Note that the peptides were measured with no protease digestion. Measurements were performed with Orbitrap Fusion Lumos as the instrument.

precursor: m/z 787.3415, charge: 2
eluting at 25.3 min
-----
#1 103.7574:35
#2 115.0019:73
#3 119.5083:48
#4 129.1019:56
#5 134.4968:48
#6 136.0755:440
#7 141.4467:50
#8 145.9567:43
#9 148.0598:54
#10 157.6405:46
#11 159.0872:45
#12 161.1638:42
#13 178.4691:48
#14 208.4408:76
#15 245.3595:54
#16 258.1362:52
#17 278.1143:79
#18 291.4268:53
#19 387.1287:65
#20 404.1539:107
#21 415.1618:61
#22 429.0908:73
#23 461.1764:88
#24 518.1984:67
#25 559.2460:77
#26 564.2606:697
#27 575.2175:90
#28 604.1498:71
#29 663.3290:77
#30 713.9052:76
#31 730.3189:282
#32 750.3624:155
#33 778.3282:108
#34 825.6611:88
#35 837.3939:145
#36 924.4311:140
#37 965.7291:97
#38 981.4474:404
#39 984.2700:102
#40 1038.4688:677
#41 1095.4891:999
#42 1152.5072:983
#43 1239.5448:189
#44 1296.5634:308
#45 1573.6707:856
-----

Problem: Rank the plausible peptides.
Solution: GGYGSGGGGSSSVKGSSGE (very strong)

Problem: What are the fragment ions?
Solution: 136.0755: immonium Y, 148.0598: y1, 278.1143: b3, 404.1539: b5-H2O, 461.1764: b6-H2O, 518.1984: b7-H2O, 564.2606: y6, 575.2175: b8-H2O, 663.3290: y7, 730.3189: y17^2, 750.3624: y8, 778.3282: p-H2O^2, 837.3939: y9, 924.4311: y10, 981.4474: y11, 1038.4688: y12, 1095.4891: y13, 1152.5072: y14, 1239.5448: y15, 1296.5634: y16, 1573.6707: p

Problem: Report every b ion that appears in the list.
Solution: b3.